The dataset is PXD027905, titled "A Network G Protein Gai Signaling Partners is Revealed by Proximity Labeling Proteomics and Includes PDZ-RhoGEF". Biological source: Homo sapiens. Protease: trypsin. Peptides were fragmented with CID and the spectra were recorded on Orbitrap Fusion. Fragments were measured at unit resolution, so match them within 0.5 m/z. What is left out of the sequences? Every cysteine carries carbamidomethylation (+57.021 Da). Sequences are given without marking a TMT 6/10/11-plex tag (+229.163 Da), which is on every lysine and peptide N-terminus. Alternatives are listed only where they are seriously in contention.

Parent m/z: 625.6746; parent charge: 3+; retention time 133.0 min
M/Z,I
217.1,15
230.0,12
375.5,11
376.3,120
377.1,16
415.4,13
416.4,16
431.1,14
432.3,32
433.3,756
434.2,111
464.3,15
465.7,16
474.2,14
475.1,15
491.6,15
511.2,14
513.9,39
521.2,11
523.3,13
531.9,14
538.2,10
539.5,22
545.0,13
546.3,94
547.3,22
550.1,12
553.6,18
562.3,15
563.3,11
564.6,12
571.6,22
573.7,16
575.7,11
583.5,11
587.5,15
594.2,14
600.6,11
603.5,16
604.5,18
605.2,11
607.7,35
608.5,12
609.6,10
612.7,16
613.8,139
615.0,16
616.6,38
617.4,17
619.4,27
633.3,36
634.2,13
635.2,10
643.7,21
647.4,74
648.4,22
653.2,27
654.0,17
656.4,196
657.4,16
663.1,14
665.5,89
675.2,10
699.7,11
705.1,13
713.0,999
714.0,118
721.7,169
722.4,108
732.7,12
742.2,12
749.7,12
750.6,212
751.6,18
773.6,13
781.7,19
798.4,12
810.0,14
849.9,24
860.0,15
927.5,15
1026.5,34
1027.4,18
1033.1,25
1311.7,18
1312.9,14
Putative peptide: AYGVCFVDTSLGK [99%]
Molecular formula: C79[13C]8H137N17[15N]2O24S; Error: +0.3 ppm; Matched intensity: 68%; Source protein: DNA mismatch repair protein Msh6 (MSH6, P52701); Location: 555-567; Species: Homo sapiens; Observed mass: 1874.002 Da; Stretches of unproven order: A1-V7
Marked peaks: 376.3 = y1, 377.1 = y1+i, 433.3 = y2, 434.2 = y2+i, 513.9 = b7(2+), 539.5 = y8-H2O(2+), 546.3 = y3, 547.3 = y3+i, 571.6 = b8(2+), 619.4 = y9-H2O(2+), 633.3 = y4, 634.2 = y4+i, 656.4 = b10-H2O(2+), 665.5 = b10(2+), 713.0 = b11-H2O(2+), 721.7 = b11(2+), 750.6 = b12(2+), 1026.5 = b7, 1027.4 = b7+i